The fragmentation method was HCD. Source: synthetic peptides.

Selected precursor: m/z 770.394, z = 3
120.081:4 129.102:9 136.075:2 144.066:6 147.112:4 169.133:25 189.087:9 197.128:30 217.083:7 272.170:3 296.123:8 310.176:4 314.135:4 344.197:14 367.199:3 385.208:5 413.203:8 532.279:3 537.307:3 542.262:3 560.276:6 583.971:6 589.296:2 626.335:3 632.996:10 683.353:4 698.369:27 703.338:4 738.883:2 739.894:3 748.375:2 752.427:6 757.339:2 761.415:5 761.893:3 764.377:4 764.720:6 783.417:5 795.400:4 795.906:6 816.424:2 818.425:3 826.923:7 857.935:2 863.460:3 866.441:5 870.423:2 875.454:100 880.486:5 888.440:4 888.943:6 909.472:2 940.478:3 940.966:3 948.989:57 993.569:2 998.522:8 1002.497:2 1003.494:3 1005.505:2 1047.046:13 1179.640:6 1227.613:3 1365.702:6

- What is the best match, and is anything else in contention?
  DTPVFPSSLGEGEIQSKNLYK
Estimated probability: 0.99

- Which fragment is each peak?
  120.08 -> immonium F, 129.10 -> y1-H2O, 136.08 -> immonium Y, 147.11 -> y1, 169.13 -> internal PV-CO, 189.09 -> a2, 197.13 -> internal PV, 217.08 -> b2, 296.12 -> b3-H2O, 310.18 -> y2, 314.14 -> b3, 344.20 -> internal PVF, 385.21 -> a4, 413.20 -> b4, 532.28 -> a5, 537.31 -> y4, 542.26 -> b5-H2O, 560.28 -> b5, 683.35 -> y12^2+, 698.37 -> y19^3+, 739.89 -> y13^2+, 752.43 -> y6, 764.38 -> prec-H2O^3+, 764.72 -> prec-NH3^3+, 783.42 -> y14^2+, 818.43 -> y15-NH3^2+, 826.92 -> y15^2+, 863.46 -> y7-NH3, 866.44 -> y16-H2O^2+, 875.45 -> y16^2+, 880.49 -> y7, 940.48 -> y17-NH3^2+, 948.99 -> y17^2+, 993.57 -> y8, 998.52 -> y18^2+, 1047.05 -> y19^2+, 1179.64 -> y10, 1365.70 -> y12